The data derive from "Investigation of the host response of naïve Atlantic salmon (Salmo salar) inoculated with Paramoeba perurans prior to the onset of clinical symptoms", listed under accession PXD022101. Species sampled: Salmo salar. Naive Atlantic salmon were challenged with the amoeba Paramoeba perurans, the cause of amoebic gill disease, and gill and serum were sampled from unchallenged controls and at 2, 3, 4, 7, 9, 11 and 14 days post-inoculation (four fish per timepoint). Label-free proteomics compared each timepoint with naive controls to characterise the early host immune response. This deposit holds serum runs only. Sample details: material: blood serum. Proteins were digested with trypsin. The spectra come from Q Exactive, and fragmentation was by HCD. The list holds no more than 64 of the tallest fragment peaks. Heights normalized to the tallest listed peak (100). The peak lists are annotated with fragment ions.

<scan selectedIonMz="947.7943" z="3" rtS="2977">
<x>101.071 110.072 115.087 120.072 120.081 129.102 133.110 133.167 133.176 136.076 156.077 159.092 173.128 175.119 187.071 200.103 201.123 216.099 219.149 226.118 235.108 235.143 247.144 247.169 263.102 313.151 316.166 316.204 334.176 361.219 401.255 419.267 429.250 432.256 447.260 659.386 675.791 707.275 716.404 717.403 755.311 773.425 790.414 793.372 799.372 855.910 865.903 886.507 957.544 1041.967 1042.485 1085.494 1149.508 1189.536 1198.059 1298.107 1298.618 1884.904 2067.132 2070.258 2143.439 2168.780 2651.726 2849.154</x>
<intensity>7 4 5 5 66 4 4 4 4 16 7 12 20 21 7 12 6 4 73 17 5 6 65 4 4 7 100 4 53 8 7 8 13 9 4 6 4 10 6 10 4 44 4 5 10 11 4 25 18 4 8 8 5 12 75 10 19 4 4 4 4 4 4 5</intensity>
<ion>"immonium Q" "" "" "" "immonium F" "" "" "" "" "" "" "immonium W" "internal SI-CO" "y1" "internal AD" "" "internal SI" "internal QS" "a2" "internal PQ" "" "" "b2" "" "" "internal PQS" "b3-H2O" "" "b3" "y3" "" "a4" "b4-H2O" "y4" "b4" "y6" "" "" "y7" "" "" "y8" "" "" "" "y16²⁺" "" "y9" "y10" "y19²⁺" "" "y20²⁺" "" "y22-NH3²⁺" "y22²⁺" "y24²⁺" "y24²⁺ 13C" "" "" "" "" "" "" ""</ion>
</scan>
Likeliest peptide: FVSIPQSWADSEQNC[Carbamidomethyl]LALGGNLASVR and a sodium ion in place of a proton (+21.982 Da), position not fixed by the fragments
How sure: strong
Neutral mass: 2840.361 Da